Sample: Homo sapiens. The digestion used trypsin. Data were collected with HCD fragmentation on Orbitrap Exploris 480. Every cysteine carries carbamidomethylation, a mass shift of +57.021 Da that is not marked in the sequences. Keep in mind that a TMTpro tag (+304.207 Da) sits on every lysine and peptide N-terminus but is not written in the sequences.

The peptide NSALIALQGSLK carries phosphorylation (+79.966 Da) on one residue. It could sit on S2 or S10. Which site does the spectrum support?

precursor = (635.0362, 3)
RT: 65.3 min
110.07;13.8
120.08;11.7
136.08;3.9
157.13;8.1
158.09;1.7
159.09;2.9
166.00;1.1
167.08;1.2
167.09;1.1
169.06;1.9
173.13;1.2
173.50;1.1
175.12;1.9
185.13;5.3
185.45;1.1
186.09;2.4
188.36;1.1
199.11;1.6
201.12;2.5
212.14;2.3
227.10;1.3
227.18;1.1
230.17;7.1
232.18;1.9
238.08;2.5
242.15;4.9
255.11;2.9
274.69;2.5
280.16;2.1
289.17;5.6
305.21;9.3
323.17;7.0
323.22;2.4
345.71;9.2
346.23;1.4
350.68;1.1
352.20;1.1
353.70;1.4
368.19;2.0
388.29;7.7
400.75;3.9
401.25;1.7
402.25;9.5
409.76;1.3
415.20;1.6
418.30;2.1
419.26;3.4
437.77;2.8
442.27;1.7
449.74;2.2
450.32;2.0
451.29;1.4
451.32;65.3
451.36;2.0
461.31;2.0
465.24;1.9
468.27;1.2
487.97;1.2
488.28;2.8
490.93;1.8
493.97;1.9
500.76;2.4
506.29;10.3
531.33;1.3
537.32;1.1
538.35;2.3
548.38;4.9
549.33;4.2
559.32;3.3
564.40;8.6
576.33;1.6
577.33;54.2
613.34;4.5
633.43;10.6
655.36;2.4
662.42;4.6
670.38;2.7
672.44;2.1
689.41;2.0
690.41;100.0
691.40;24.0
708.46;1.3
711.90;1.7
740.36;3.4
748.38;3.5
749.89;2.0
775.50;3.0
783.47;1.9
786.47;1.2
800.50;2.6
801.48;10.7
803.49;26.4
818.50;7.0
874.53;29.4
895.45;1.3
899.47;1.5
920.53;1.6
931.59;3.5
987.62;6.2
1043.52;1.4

b3 at 577.33, b4 at 690.41 and b6 at 874.53 will fit S10 but will not fit S2. NSALIALQGS(ph)LK, modified at S10.

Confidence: confident, 99%
Fragment annotation: int(AL-CO) at 157.13, int(QG-CO) at 158.09, int(AL) at 185.13, int(QG) at 186.09, int(LI) at 227.18, int(LQ) at 242.15, tag ion at 305.21, y5-H3PO4^2+ at 409.76, b1 at 419.26, y5-H2O^2+ at 449.74, y1 at 451.32, b2-H2O at 488.28, b2 at 506.29, a3 at 549.33, b3-H2O at 559.32, y2 at 564.40, b3 at 577.33, y3-H3PO4 at 633.43, a4 at 662.42, b4 at 690.41, a5 at 775.50, b5-NH3 at 786.47, b5 at 803.49, y5-H3PO4 at 818.50, b6 at 874.53, y6-H3PO4 at 931.59, b7 at 987.62